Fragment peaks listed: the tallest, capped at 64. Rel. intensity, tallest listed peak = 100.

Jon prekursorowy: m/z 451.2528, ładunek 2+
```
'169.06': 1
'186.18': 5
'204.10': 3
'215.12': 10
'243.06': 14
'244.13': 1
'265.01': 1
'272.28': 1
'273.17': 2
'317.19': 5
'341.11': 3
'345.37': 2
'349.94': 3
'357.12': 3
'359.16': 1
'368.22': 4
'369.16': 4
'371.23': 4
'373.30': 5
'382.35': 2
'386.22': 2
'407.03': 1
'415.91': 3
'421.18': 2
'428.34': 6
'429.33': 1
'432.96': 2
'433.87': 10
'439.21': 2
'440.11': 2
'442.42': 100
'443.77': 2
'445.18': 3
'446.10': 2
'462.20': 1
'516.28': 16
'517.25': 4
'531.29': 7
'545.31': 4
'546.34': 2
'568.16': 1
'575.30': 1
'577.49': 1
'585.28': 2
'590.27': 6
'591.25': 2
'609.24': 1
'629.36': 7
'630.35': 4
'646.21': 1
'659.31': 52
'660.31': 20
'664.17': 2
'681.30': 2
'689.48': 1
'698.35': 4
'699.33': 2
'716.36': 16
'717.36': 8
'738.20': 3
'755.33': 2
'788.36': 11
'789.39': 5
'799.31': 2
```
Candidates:
1) IENVEGLK	probable
2) IENVELGK	unlikely
Modifications: none; Chemical formula: C39H68N10O14; Share of listed intensity explained: 57%; Backbone bonds with an ion: 5 of 7; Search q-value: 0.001; Protein match: Pyruvate kinase (KP509_25G037800, A0A8T2RPB9); Taxon: Ceratopteris richardii; Residues the ladder does not order: V4-E5, G6-L7
Labelled peaks for the leading candidate: y_3 = 317.19 | y_5 = 545.31 | y_5++ = 273.17 | y_6 = 659.31 | y_7 = 788.36 | b_2 = 243.06 | b_3 = 357.12 | b_5 = 585.28 | b_7 = 755.33 | a_2 = 215.12 | parent-H2O++ = 442.42 | y_5 M+1 = 546.34 | y_6 M+1 = 660.31 | y_7 M+1 = 789.39

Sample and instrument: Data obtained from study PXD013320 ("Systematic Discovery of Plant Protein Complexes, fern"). The material is from Ceratopteris richardii. Sample conditions: run type: fraction series; material: frond extract; extract: native extract, size exclusion chromatography. Digestion of the proteins employed trypsin. MS instrument: Orbitrap Fusion. The fragment scans are low resolution (about ±0.5 m/z).